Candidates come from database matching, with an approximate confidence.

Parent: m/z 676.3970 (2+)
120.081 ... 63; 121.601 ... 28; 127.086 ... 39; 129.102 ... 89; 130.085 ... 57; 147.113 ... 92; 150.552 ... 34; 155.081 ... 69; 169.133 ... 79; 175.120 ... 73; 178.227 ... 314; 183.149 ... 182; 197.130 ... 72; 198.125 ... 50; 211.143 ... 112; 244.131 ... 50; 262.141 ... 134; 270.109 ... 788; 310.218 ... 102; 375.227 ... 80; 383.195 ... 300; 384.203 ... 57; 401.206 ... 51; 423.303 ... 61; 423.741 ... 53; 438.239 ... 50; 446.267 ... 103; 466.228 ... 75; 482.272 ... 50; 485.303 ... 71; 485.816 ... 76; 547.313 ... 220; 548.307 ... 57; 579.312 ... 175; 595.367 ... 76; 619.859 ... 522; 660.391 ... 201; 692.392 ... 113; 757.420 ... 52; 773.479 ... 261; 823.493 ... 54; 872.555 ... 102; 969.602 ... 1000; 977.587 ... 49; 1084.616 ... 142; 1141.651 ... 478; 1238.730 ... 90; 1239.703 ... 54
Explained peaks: PG-CO internal = 127.086; y1-H2O = 129.102; y1-NH3 = 130.085; y1 = 147.113; PG internal = 155.081; PV-CO internal = 169.133; a2 = 183.149; PV internal = 197.130; b2 = 211.143; y2-H2O = 244.131; y2 = 262.141; PGD internal = 270.109; y3 = 375.227; b4 = 383.195; TALD internal = 401.206; y4 = 446.267; PGDPV internal = 466.228; y9++ = 485.303; y5 = 547.313; b6 = 579.312; y12++ = 619.859; y6 = 660.391; b7 = 692.392; y7 = 773.479; y8 = 872.555; y9 = 969.602; y10 = 1084.616; y11 = 1141.651
Shortlist:
1. LPGDPVLITALDK, 99%
Modifications: none | Calculated mass: 1350.7759 Da | Precursor error: +2.6 ppm | Bonds covered: 12 of 12 | Precursor neutral mass: 1350.779 Da

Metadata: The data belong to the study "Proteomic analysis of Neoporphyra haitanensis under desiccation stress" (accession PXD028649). The sample analysed here came from Pyropia haitanensis. The sample: material: thalli; treatment: hydrated (control). Digestion of the proteins employed trypsin. Instrument: Orbitrap Fusion Lumos; fragmentation: HCD.